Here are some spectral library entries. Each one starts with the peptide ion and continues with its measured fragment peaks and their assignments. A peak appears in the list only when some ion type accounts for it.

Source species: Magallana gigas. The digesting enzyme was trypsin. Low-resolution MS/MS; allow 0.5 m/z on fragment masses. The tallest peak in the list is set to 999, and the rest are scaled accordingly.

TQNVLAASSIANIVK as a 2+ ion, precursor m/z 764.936
443.33,275 <b4>
473.42,335 <y4>
544.46,282 <y5>
556.36,229 <b5>
609.43,148 <b6-H2O>
610.40,154 <b6-NH3>
627.35,263 <b6>
657.50,178 <y6>
680.44,181 <b7-H2O>
698.50,292 <b7>
699.68,146 <b7 isotope>
744.55,469 <y7>
745.51,223 <y7 isotope>
756.13,999 <p-H2O++>
831.59,646 <y8>
832.58,292 <y8 isotope>
902.59,675 <y9>
903.62,387 <y9 isotope>
973.61,714 <y10>
974.66,433 <y10 isotope>
1056.62,232 <b11>
1086.65,794 <y11>
1087.67,459 <y11 isotope>
1299.79,182 <y13>
1300.80,177 <y13 isotope>
Confidence: 0.99

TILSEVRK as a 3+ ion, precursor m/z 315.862
187.18,230 <a2>
215.18,142 <b2>
366.43,999 <y6++>
402.32,74 <y3>
422.91,89 <y7++>
Confidence: 0.98

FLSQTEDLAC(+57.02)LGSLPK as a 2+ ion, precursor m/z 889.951
444.29,217 <y4>
501.32,330 <y5>
614.48,312 <y6>
774.49,755 <y7>
775.49,302 <y7 isotope>
845.54,866 <y8>
846.57,350 <y8 isotope>
881.19,999 <p-H2O++>
958.45,275 <y9>
987.56,278 <b9-H2O>
1005.58,256 <b9>
1073.61,489 <y10>
1074.56,238 <y10 isotope>
1202.65,362 <y11>
1203.59,291 <y11 isotope>
1303.64,325 <y12>
1304.56,243 <y12 isotope>
1517.74,228 <b14-H2O>
1518.73,265 <y14 or b14-NH3>
1535.75,216 <b14>
1536.70,202 <b14 isotope>
Confidence: 0.99

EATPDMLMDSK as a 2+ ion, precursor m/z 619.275
234.22,33 <y2>
284.20,76 <b3-H2O>
302.25,46 <b3>
349.30,118 <y3>
468.94,999 <y8++>
480.25,284 <y4>
481.24,42 <y4 isotope>
496.24,168 <b5-H2O>
497.21,47 <b5-H2O isotope>
510.32,117 <y9-H2O++>
519.44,230 <y9++>
593.32,343 <y5>
594.26,76 <y5 isotope>
610.46,831 <p-H2O++>
627.27,120 <b6-H2O>
724.41,78 <y6>
740.37,265 <b7-H2O>
871.44,66 <b8-H2O>
936.44,484 <y8>
937.49,159 <y8 isotope>
1037.48,59 <y9>
1038.46,35 <y9 isotope>
Confidence: 0.99